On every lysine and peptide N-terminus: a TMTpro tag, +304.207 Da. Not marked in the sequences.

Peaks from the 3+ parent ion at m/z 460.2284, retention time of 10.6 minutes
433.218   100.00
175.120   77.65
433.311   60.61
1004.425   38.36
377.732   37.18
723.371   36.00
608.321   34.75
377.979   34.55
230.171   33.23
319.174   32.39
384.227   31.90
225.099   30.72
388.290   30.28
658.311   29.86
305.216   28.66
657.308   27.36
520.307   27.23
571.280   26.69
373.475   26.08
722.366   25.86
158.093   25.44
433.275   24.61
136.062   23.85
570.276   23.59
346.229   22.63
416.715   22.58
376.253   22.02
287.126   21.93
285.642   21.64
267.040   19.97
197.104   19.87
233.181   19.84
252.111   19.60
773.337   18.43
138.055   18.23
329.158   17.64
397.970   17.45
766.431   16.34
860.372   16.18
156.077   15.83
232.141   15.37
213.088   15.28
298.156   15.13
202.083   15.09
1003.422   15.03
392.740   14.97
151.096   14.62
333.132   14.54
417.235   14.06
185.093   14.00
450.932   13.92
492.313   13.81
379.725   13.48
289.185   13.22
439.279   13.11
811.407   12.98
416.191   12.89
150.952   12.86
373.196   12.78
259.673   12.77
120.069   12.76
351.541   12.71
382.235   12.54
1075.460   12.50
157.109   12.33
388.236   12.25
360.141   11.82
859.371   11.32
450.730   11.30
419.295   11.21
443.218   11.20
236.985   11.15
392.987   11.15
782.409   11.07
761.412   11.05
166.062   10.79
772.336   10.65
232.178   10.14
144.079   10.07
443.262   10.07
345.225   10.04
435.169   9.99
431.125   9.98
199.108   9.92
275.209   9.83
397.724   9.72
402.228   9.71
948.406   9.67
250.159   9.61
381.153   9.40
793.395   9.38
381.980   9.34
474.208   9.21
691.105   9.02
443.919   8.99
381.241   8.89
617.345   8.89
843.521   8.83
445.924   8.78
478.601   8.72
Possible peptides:
1. AGSSDSHNSGR (confident)
Modifications: only the fixed ones | Chemical formula: C47[13C]7H88N18[15N]2O22 | Monoisotopic mass: 1377.6558 Da | Share of listed intensity explained: 30% | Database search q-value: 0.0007 | Source protein: Trinucleotide repeat-containing gene 6B protein (Tnrc6b, Q8BKI2) | Residues: 617-627 | Neutral mass: 1377.663 Da
Assignments: 175.120: y1 | 232.141: y2 | 319.174: y3 | 433.218: y4 | 570.276: y5 | 285.642: y5^2+ | 657.308: y6 | 329.158: y6^2+ | 772.336: y7 | 859.371: y8 | 287.126: y8^3+ | 1003.422: y10 | 376.253: b1 | 433.275: b2 | 520.307: b3 | 722.366: b5 | 157.109: y1-H2O | 158.093: y1-NH3 | 416.191: y4-NH3 | 492.313: a3 | 305.216: whole tag

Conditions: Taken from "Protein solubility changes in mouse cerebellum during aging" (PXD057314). Sample source (organism): Mus musculus. The sample: run type: fraction series; material: cerebellum; fraction: 30. The proteins underwent trypsin digestion. Fragment spectra were generated by HCD and measured on Orbitrap Exploris 480.